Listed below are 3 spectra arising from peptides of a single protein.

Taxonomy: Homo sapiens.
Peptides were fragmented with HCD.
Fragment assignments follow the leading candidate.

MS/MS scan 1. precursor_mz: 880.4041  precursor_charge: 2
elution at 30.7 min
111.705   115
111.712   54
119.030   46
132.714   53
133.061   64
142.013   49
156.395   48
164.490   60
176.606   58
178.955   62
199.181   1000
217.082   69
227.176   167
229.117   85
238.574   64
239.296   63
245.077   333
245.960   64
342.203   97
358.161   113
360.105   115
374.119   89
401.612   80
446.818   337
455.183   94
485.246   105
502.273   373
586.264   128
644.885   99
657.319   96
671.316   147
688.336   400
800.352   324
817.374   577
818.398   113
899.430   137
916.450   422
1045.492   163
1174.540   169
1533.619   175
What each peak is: 133.061 [y1 +N], 502.273 [y4 +RNV], 688.336 [y6 +AD], 817.374 [y7 +E], 916.450 [y8 +V], 1045.492 [y9 +E], 1174.540 [y10 +E], 1533.619 [y13 +DED], 227.176 [b2 +II], 342.203 [b3 +D], 485.246 [y4-NH3], 671.316 [y6-NH3], 800.352 [y7-NH3], 899.430 [y8-NH3], 199.181 [a2], 217.082 [int DE-CO], 229.117 [int ID], 245.077 [int DE], 358.161 [int IDE], 360.105 [int DED], 374.119 [int EDE]
Peptide call: IIDEDEEVEADRNVN
Probability: 0.99

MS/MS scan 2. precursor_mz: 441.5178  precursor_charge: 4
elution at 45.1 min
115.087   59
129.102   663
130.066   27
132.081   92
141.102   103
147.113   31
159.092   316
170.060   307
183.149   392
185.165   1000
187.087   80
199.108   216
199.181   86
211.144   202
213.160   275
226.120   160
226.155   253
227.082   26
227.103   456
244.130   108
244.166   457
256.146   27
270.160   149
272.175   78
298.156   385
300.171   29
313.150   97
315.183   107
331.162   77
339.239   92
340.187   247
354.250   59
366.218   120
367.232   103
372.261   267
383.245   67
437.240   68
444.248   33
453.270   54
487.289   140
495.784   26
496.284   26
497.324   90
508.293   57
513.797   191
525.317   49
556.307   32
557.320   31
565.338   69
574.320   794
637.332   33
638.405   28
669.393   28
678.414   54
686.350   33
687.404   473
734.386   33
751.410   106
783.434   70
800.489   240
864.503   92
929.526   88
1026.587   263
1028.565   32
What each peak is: 147.113 [y1 +K], 244.166 [y2 +P], 372.261 [y3 +K], 487.289 [y4 +D], 574.320 [y5 +S], 687.404 [y6 +L], 800.489 [y7 +L], 929.526 [y8 +E], 1026.587 [y9 +P], 513.797 [y9^2], 213.160 [b2 +VL], 129.102 [y1-H2O], 226.155 [y2-H2O], 354.250 [y3-H2O], 556.307 [y5-H2O], 669.393 [y6-H2O], 185.165 [a2], 183.149 [int PL-CO], 199.108 [int PE-CO], 211.144 [int PL], 227.103 [int PE], 244.130 [int DK], 272.175 [int LW-CO], 300.171 [int LW], 313.150 [int SDK-H2O], 315.183 [int WK], 331.162 [int SDK], 339.239 [int KPL], 340.187 [int LPE], 437.240 [int PLPE], 444.248 [int LSDK], 453.270 [int LPEL], 525.317 [int LWKP], 159.092 [imm. W]
Peptide call: VLWKPLPELLSDKPK
Probability: 0.99

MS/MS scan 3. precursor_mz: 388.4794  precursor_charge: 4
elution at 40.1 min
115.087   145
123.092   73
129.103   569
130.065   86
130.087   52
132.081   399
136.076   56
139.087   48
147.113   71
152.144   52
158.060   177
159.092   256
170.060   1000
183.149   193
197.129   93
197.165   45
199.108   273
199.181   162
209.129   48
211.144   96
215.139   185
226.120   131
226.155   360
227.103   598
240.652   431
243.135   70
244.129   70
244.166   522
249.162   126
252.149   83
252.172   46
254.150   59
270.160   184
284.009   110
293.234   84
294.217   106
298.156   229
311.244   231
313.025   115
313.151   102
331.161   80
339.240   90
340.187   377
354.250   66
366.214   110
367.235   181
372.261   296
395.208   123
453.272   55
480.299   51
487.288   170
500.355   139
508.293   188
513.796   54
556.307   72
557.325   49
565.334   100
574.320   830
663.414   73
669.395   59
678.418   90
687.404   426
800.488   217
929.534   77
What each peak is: 147.113 [y1 +K], 244.166 [y2 +P], 372.261 [y3 +K], 487.288 [y4 +D], 574.320 [y5 +S], 687.404 [y6 +L], 800.488 [y7 +L], 929.534 [y8 +E], 513.796 [y9^2 +P], 129.103 [y1-H2O], 130.087 [y1-NH3], 226.155 [y2-H2O], 354.250 [y3-H2O], 556.307 [y5-H2O], 669.395 [y6-H2O], 298.156 [b2-NH3], 395.208 [b3-NH3], 508.293 [b4-NH3], 313.151 [int SDK-H2O], 331.161 [int SDK], 339.240 [int KPL], 340.187 [int LPE], 453.272 [int LPEL], 159.092 [imm. W]
Peptide call: WKPLPELLSDKPK
Probability: 0.99

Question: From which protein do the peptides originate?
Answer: Coiled-coil domain-containing protein 117 (CCDC117, Q8IWD4).

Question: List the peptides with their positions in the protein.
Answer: IIDEDEEVEADRNVN (156-170), VLWKPLPELLSDKPK (209-223), WKPLPELLSDKPK (211-223).

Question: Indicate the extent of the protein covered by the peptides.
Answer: That is 30 of 279 residues, so 11%.